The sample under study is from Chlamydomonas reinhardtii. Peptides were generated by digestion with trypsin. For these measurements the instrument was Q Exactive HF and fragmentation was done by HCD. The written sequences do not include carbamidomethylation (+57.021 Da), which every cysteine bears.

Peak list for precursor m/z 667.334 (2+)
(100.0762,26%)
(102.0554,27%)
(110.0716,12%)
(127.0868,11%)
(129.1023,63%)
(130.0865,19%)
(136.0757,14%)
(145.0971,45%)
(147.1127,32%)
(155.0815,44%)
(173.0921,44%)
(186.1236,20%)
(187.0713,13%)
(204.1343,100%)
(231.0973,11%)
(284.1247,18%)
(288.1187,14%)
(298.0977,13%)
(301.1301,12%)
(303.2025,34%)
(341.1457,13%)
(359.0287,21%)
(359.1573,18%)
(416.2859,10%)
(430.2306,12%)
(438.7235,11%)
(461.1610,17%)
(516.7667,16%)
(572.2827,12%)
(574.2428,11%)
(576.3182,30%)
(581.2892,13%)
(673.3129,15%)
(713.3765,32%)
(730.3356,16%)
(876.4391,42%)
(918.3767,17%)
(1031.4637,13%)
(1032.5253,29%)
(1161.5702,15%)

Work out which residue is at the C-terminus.
K, that is, lysine.

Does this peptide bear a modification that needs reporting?
No, nothing to report.

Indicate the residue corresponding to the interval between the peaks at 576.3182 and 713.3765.
The spacing of 137.0583 matches histidine (H), whose residue mass is 137.0589.

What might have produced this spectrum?
ATEGVYHCIVGK
Match confidence: confident
Not ruled out: none close

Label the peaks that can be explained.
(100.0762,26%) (none)
(102.0554,27%) (immonium E)
(110.0716,12%) (immonium H)
(127.0868,11%) (none)
(129.1023,63%) (y1-H2O)
(130.0865,19%) (y1-NH3)
(136.0757,14%) (immonium Y)
(145.0971,45%) (a2)
(147.1127,32%) (y1)
(155.0815,44%) (b2-H2O)
(173.0921,44%) (b2)
(186.1236,20%) (y2-H2O)
(187.0713,13%) (EG internal)
(204.1343,100%) (y2)
(231.0973,11%) (TE internal)
(284.1247,18%) (b3-H2O)
(288.1187,14%) (TEG internal)
(298.0977,13%) (HC internal)
(301.1301,12%) (YH internal)
(303.2025,34%) (y3)
(341.1457,13%) (b4-H2O)
(359.0287,21%) (none)
(359.1573,18%) (b4)
(416.2859,10%) (y4)
(430.2306,12%) (none)
(438.7235,11%) (y7++)
(461.1610,17%) (YHC internal)
(516.7667,16%) (y9++)
(572.2827,12%) (y10-H2O++)
(574.2428,11%) (YHCI internal)
(576.3182,30%) (y5)
(581.2892,13%) (y10++)
(673.3129,15%) (none)
(713.3765,32%) (y6)
(730.3356,16%) (none)
(876.4391,42%) (y7)
(918.3767,17%) (b8)
(1031.4637,13%) (b9)
(1032.5253,29%) (y9)
(1161.5702,15%) (y10)

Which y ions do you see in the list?
y1, y2, y3, y4, y5, y6, y7, y9 and y10.

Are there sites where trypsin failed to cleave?
No, none.